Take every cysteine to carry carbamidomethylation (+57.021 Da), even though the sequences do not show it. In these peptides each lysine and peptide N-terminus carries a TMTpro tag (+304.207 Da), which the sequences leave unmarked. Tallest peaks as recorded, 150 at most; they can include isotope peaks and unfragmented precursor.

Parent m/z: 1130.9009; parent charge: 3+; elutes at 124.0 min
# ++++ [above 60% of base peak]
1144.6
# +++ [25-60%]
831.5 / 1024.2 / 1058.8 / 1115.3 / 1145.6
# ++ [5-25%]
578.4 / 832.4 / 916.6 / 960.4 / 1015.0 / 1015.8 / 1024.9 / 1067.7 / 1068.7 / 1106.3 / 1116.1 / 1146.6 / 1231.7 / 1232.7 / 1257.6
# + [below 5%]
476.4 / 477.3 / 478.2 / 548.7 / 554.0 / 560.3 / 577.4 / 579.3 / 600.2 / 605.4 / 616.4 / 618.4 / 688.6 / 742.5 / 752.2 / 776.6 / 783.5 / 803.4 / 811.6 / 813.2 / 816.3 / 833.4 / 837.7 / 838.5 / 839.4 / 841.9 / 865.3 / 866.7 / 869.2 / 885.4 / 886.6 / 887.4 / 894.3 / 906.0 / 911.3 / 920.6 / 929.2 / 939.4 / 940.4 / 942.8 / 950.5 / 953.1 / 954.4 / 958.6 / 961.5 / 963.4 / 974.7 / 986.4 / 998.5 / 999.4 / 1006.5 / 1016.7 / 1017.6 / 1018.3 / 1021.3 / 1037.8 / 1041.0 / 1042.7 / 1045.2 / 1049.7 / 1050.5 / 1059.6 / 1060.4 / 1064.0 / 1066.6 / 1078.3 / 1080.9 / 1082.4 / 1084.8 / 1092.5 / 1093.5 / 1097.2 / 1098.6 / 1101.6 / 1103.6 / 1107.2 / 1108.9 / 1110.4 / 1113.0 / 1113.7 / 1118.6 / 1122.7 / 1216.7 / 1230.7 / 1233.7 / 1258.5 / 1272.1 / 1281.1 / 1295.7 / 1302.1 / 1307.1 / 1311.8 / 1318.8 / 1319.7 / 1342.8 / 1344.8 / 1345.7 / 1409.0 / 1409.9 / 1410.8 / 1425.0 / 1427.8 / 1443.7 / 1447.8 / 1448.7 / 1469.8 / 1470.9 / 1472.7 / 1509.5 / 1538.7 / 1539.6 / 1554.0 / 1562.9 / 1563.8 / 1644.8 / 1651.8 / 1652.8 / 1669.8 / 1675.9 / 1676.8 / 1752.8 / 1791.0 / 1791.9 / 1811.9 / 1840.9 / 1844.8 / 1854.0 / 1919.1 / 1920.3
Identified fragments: y7 (831.5) | y10 +PSE (1144.6) | y11 +L (1257.6) | y12 +S (1344.8) | b2 +AT (477.3) | b3 +T (578.4) | b5 +PQ (803.4) | b6 +L (916.6) | b9 +TDV (1231.7) | b10 +S (1318.8) | b11 +E (1447.8) | b13 +DL (1675.9) | b15 +DQ (1919.1) | b16^2 +Q (1024.2) | b17^2 +S (1067.7) | b17-H2O^2 (1058.8) | b18-H2O^2 (1115.3) | b3 M+1 (579.3) | y7 M+1 (832.4) | y10 M+1 (1145.6) | b9 M+1 (1232.7) | y11 M+1 (1258.5) | b10 M+1 (1319.7) | y12 M+1 (1345.7) | b13 M+1 (1676.8)
Interpretation: ATTPQLTDVSEDLDQQSLPSEPEETLSR
P(correct): 99%
Theoretical neutral mass: 3389.6647 Da
Matched intensity: 58%
From protein: Reticulophagy regulator 2 (RETREG2, Q8NC44)
Organism: Homo sapiens

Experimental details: The sample is from Homo sapiens. Experimental condition: strain: HEK293A; material: cells; extract: streptavidin pulldown of biotinylated proteins; multiplexed conditions: Galphaq(Q209L)-TurboID, Galphaq(wild type)-TurboID, TurboID-CaaX control. The protease used was trypsin. Fragmentation: CID; instrument: Orbitrap Fusion. Fragments were measured at unit resolution, so match them within 0.5 m/z.